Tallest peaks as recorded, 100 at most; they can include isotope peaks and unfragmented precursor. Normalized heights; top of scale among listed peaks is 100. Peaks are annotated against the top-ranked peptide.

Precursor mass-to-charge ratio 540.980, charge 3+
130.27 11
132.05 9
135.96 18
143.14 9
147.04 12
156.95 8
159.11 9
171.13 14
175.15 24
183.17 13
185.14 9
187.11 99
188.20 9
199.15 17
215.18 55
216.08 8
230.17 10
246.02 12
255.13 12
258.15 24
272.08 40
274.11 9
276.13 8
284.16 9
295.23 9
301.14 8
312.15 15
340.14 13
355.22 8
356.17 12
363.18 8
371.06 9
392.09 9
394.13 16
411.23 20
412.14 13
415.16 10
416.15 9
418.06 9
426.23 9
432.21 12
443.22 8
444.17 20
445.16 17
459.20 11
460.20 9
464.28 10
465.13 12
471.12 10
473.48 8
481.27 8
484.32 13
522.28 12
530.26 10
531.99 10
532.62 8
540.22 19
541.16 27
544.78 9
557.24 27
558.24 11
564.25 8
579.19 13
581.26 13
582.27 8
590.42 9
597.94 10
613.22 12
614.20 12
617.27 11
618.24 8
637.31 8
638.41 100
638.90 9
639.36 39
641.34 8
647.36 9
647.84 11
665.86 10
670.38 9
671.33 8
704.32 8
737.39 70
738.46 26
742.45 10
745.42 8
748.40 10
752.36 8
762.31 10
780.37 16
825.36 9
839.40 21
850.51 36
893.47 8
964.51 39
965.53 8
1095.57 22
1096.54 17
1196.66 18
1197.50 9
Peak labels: 156.95 y1-H2O, 175.15 y1, 187.11 a2, 215.18 b2, 274.11 y2, 411.23 y3, 581.26 y5, 638.41 y6, 647.84 y12++, 704.32 y13++, 737.39 y7, 738.46 y7 M+1, 850.51 y8, 964.51 y9, 1095.57 y10, 1096.54 y10 M+1, 1196.66 y11, 1197.50 y11 M+1
Assignment: TILPTMNLVGGLHVR (firm)
Modified residues: none
Elemental formula: C72H125N21O19S
Theoretical neutral mass: 1619.9181 Da
Explained intensity: 37%
From protein: Nucleotidyl transferase (Tery_3188, Q10ZL2)
Measured neutral mass: 1619.918 Da
Residues the ladder does not order: T1-I2, G11-L12

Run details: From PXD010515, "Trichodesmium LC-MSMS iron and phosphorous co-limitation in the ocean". The sample originates from Trichodesmium erythraeum IMS101. Enzyme: trypsin. The peptides were measured on Orbitrap Fusion. Expect fragment mass errors of up to 0.5 m/z.